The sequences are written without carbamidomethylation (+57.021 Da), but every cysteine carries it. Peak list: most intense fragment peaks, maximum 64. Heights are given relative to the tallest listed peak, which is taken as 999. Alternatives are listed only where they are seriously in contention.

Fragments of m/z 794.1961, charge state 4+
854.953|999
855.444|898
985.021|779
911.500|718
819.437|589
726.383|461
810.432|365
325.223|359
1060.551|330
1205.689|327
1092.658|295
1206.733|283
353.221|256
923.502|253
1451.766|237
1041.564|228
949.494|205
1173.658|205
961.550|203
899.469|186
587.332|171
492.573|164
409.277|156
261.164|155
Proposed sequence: VGPVPVLVMSLLFIASVFMLHIWGKYTR (strong, 90%)
Modified residues: none
Theoretical neutral mass: 3172.7697 Da
Mass error: -4.5 ppm
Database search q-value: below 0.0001
Protein match: Protein transport protein Sec61 subunit beta (Sec61b, G3H7H4)
Residues: 68-95
Measured neutral mass: 3172.755 Da
Interpreted peaks:
854.953|999 (y14++)
855.444|898 (?)
985.021|779 (y16++)
911.500|718 (y15++)
819.437|589 (y13++)
726.383|461 (y11++)
810.432|365 (y6)
325.223|359 (a4)
1060.551|330 (y8)
1205.689|327 (?)
1092.658|295 (b11)
1206.733|283 (?)
353.221|256 (b4)
923.502|253 (y7)
1451.766|237 (y11)
1041.564|228 (y17++)
949.494|205 (?)
1173.658|205 (y9)
961.550|203 (b10-H2O)
899.469|186 (?)
587.332|171 (y9++)
492.573|164 (?)
409.277|156 (?)
261.164|155 (?)

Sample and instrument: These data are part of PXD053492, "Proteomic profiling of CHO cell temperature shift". Sample origin: Cricetulus griseus. Recorded for this sample: strain: CHO-K1 (monoclonal antibody producing); material: cells; medium: SFM-II; treatment: 37 °C (no shift). Digestion was done with trypsin. For these measurements the instrument was Orbitrap Eclipse and fragmentation was done by HCD.